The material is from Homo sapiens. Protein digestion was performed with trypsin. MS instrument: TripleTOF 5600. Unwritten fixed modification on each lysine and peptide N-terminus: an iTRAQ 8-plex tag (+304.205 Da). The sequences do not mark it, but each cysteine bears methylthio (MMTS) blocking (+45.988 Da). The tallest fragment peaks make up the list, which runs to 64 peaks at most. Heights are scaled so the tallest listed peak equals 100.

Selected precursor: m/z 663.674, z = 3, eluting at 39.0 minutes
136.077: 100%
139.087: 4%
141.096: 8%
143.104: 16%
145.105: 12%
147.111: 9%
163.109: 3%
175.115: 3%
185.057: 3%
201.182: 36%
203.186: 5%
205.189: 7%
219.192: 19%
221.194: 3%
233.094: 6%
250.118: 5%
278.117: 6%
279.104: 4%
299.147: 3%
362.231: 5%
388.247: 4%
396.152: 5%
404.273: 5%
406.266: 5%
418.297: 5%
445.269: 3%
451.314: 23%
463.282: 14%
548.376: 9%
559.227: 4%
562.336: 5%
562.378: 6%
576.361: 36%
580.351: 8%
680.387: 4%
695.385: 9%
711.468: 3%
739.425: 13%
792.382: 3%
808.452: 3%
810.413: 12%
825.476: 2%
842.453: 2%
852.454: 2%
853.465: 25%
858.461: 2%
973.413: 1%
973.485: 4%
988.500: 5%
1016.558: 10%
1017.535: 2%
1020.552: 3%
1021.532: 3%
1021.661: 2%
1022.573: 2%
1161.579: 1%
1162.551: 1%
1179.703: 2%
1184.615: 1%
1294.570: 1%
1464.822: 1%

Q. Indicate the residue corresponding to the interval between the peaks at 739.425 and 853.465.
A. It works out to 114.040, which fits asparagine (N) (residue mass 114.043).

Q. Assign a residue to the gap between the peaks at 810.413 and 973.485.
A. A difference of 163.072 is observed; it matches tyrosine (Y), residue mass 163.063.

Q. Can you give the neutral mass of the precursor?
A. It comes to 1988.000 Da, via (m/z − 1.00728) × 3.

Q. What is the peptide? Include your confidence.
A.
  TGLYNYYDDEK, 99%

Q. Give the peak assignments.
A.
mz,ion
136.077,imm Y
576.361,b3
853.465,b5
451.314,y1
463.282,b2
739.425,b4
810.413,y4
548.376,a3
695.385,y3
580.351,y2
406.266,b1
973.485,y5
792.382,y10²⁺
445.269,b2-H2O
825.476,a5
1161.579,b7-H2O
1162.551,b7-NH3